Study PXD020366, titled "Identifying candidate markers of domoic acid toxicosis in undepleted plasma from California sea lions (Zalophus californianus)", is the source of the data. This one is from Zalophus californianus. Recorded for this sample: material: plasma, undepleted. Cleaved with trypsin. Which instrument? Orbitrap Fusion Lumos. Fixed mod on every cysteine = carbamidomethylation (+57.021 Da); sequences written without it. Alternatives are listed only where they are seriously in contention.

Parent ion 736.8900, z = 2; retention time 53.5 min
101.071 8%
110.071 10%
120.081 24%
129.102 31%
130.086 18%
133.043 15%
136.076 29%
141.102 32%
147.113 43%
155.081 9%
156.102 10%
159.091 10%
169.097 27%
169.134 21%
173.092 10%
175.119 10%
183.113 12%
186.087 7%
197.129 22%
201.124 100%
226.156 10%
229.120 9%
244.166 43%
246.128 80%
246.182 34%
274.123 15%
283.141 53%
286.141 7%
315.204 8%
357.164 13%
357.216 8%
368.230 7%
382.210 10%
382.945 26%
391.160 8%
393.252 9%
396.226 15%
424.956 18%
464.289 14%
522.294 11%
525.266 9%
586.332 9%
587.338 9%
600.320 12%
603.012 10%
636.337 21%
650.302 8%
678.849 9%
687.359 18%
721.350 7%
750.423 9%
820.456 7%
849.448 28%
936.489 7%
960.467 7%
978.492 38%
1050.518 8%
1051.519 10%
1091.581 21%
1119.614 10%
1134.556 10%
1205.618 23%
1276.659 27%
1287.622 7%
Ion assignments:
m/z 147.113: y(1)
m/z 246.182: y(2)
m/z 522.294: y(4)
m/z 636.337: y(5)
m/z 849.448: y(7)
m/z 978.492: y(8)
m/z 1091.581: y(9)
m/z 1205.618: y(10)
m/z 1276.659: y(11)
m/z 687.359: y(12)++
m/z 197.129: b(2)
m/z 382.210: b(4)
m/z 129.102: y(1)-H2O
m/z 130.086: y(1)-NH3
m/z 357.216: y(3)-H2O
m/z 678.849: y(12)-NH3++
m/z 721.350: b(7)-NH3
m/z 169.134: a(2)
m/z 283.141: internal-PAN
m/z 391.160: internal-NFE
m/z 396.226: internal-PANL
m/z 525.266: internal-PANLE
m/z 120.081: imm F
Best candidate: VPANLENVNFEVK
Conf.: high, 99%
Modified residues: none
Theoretical neutral mass: 1471.7671 Da
Error: -1.1 ppm
Intensity explained: 43%
Bond coverage: 10 of 12
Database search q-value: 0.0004
Source protein: Complement component C6 (C6, A0A6J2DYP0)
Location: 250-262
Precursor neutral mass: 1471.765 Da
Order not shown by the fragments: N7-V8, F10-E11
Probable second peptide in the scan: CLM[+15.9949]DDAGEVAFVK (2+, m/z 735.83): b(2) 274.123, y(3) 393.252, y(4) 464.289, y(8) 820.456, y(10) 1050.518